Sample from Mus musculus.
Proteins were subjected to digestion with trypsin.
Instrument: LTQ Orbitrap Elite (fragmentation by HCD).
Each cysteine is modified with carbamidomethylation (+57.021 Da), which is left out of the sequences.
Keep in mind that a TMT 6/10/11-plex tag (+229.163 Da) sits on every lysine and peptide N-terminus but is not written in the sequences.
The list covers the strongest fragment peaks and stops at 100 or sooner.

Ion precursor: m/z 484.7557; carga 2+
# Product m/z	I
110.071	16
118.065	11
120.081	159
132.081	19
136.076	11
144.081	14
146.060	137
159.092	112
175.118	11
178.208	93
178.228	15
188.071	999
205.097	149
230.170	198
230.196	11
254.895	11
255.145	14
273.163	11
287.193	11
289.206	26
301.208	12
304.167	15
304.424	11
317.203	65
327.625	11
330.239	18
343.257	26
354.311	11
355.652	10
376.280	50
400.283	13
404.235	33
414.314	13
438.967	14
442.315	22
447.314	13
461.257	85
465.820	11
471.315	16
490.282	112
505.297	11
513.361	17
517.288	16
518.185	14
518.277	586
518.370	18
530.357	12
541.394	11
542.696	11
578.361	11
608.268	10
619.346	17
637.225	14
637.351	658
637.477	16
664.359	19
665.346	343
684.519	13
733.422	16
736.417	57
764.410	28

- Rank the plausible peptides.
  SSGGFVW
Est. probability: 98%

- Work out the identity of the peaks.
  120.081 (Imm-F) | 159.092 (Imm-W) | 205.097 (y1) | 230.170 (cleaved tag) | 289.206 (a1) | 304.167 (y2) | 317.203 (b1) | 404.235 (b2) | 461.257 (b3) | 490.282 (a4) | 518.277 (b4) | 637.351 (a5) | 665.346 (b5) | 736.417 (a6) | 764.410 (b6)

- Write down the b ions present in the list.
  b1, b2, b3, b4, b5 and b6.